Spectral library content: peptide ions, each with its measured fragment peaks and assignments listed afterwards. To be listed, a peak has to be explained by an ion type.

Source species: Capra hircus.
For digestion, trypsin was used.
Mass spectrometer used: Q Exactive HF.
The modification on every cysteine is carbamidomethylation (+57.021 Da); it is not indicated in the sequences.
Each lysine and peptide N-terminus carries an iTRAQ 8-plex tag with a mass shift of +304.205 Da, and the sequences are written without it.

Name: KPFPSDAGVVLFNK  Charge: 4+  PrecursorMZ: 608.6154
129.102	4	int(GV-28)
157.097	4	int(GV)
300.119	7	int(PSD)
369.256	30	b_1(2+)
371.156	4	int(PSDA)
451.315	33	y_1
491.319	31	b_3(2+)
548.333	5	y_2-17
565.357	27	y_2
576.358	4	y_8(2+)
583.362	5	b_5(2+)
640.872	41	b_6(2+)
676.394	16	b_7(2+)
695.900	6	b_8-18(2+)
704.901	100	b_8(2+)
712.426	26	y_3
737.507	42	b_1
754.438	24	b_9(2+)
825.510	6	y_4
981.629	6	b_3
Match confidence: 99%

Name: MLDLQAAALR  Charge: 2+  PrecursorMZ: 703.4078
101.071	7	imm Q
104.053	7	imm M
112.087	8	imm R-17
158.093	14	y_1-17
175.119	61	y_1
242.150	6	int(LQ)
271.178	10	y_2-17
408.254	10	a_1
430.276	8	y_4
436.249	34	b_1
501.313	9	y_5
549.332	7	b_2
612.347	5	y_6-17
629.375	12	y_6
664.360	34	b_3
742.458	65	y_7
777.441	9	b_4
857.487	28	y_8
905.502	9	b_5
970.568	37	y_9
976.531	8	b_6
1101.609	100	b_8-17
Match confidence: 99%